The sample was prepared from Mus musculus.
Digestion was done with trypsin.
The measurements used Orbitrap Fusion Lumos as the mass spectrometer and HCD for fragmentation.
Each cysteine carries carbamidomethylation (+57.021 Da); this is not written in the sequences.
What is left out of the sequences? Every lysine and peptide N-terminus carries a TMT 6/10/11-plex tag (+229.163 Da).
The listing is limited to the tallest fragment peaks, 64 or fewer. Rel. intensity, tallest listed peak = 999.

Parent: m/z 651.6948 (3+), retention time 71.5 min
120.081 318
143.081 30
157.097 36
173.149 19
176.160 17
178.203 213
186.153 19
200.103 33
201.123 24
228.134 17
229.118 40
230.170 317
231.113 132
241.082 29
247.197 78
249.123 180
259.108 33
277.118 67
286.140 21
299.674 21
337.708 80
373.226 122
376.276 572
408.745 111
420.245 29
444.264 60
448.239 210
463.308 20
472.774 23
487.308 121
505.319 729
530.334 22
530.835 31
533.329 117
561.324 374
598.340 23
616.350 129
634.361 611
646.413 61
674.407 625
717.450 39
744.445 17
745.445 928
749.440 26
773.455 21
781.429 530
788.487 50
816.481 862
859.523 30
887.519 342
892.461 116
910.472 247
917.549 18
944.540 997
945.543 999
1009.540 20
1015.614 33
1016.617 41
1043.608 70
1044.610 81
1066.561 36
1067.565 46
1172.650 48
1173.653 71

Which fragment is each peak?
  376.276 y1 +K
  505.319 y2 +E
  634.361 y3 +E
  781.429 y4 +F
  910.472 y5 +E
  1009.540 y6 +V
  1066.561 y7 +G
  448.239 b1 +W(diox)
  561.324 b2 +L
  674.407 b3 +L
  745.445 b4 +A
  816.481 b5 +A
  887.519 b6 +A
  944.540 b7 +G
  1043.608 b8 +V
  1172.650 b9 +E
  487.308 y2-H2O
  616.350 y3-H2O
  892.461 y5-H2O
  420.245 a1
  533.329 a2
  646.413 a3
  717.450 a4
  788.487 a5
  859.523 a6
  1015.614 a8
  143.081 AA internal
  157.097 GV internal
  200.103 AAG internal
  201.123 VE-CO internal
  228.134 AGV internal
  229.118 VE internal
  249.123 EF-CO internal
  259.108 EF-H2O internal
  277.118 EF internal
  286.140 GVE internal
  120.081 immonium F
  230.170 tag ion
  945.543 b7 M+1
  1016.617 a8 M+1
  1044.610 b8 M+1
  1067.565 y7 M+1

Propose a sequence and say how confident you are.
#1 W(diox)LLAAAGVEFEEK: highly likely

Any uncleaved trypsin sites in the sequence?
Zero.

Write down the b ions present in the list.
b1, b2, b3, b4, b5, b6, b7, b8 and b9.